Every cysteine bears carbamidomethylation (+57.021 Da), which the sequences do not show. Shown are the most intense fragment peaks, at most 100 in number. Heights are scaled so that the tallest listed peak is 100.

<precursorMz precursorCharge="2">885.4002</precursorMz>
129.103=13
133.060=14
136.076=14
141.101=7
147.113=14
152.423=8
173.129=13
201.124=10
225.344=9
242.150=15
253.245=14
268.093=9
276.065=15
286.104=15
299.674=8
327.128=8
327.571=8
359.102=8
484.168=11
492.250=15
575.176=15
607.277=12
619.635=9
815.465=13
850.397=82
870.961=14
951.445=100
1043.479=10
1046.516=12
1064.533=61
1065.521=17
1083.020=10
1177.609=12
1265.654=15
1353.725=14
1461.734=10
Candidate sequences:
1. DCTESILTGSVDDMVK | 99%
Mods: only the fixed ones | Intensity explained: 60% | Bonds covered: 8 of 15 | Taxon: Nematostella vectensis | Precursor neutral mass: 1768.786 Da
Fragment matches: y1-H2O at 129.103, y1 at 147.113, SI-CO internal at 173.129, SI internal at 201.124, b2 at 276.065, b3-H2O at 359.102, y4 at 492.250, b5-H2O at 575.176, y5 at 607.277, y8 at 850.397, y9 at 951.445, y10-H2O at 1046.516, y10 at 1064.533, y11 at 1177.609

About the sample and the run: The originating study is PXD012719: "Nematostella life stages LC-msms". Sample from Nematostella vectensis. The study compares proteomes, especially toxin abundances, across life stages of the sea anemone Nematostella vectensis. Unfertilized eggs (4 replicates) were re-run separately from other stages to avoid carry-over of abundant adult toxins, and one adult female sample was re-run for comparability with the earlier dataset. Cleaved with trypsin. Analysis was carried out on Q Exactive. The peak lists were processed by MaxQuant, which moves fragments of known charge to their 1+ m/z.